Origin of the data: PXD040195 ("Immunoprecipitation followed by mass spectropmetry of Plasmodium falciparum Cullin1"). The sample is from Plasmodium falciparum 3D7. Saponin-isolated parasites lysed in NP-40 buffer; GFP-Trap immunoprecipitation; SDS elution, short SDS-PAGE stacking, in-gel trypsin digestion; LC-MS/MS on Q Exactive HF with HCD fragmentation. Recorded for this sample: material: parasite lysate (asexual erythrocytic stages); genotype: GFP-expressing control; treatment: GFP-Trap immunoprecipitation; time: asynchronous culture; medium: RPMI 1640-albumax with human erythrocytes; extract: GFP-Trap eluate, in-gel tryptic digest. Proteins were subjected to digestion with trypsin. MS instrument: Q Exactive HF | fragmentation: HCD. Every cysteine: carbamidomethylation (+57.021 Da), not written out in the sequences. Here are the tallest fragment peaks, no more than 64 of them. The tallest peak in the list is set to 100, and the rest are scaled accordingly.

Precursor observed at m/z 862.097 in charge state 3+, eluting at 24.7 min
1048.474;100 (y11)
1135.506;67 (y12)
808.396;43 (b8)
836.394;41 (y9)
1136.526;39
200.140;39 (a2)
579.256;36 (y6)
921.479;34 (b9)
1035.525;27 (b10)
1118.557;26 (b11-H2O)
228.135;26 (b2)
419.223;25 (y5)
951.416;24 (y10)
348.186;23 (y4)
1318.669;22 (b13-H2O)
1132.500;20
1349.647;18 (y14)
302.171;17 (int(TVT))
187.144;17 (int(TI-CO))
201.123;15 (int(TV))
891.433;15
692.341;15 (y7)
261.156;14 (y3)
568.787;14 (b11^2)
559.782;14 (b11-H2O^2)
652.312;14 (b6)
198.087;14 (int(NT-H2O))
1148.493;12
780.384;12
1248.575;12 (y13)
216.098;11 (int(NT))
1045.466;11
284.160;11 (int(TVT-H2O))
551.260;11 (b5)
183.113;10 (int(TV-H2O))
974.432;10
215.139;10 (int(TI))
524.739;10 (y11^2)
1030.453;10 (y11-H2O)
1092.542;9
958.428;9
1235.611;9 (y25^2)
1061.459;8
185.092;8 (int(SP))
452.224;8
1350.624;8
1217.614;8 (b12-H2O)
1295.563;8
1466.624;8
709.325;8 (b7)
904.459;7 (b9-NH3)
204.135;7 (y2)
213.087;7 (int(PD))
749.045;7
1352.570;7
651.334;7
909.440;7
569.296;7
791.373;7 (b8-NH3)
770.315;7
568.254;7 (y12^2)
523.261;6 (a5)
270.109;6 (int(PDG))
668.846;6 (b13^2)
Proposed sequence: NLEGHTGVLNTVTISPDGSLCASGGK (almost certain)
Elemental formula: C107H178N32O40S; Backbone bonds with an ion: 21 of 25; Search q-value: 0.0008; Source protein: Receptor for activated c kinase (PF3D7_0826700, Q8IBA0); Order taken from the database: E3-H5, G18-S19, G25-K26